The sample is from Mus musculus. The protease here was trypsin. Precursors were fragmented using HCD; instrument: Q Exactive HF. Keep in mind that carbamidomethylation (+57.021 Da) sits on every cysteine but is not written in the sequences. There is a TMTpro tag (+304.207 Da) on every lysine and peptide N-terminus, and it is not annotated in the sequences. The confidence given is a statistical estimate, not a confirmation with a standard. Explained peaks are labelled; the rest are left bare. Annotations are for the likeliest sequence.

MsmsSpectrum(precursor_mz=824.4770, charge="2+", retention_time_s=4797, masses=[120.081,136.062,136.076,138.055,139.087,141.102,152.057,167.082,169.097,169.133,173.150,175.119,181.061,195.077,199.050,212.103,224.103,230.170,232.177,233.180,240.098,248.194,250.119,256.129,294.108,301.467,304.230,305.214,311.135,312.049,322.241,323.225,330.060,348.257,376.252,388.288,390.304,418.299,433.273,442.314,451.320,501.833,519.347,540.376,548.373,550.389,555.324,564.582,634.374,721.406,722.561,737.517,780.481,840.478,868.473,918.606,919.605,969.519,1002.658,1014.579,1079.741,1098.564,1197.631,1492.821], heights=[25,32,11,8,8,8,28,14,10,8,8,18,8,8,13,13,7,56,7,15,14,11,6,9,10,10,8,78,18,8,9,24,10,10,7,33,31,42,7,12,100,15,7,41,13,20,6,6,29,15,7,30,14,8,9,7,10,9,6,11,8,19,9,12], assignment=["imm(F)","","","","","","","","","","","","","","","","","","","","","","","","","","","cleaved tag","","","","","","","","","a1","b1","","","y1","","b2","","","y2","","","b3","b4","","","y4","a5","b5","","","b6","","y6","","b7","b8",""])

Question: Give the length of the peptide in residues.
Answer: A total of 9 residues.

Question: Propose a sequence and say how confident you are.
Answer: LTDSFTEVK
Match probability: 99%
Runners-up: none

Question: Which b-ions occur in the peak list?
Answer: b1, b2, b3, b4, b5, b6, b7 and b8.

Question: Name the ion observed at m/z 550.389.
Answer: The signal at m/z 550.389 corresponds to y2, namely the last 2 residues (VK), charge 1+.

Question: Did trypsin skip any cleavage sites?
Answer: No missed cleavages.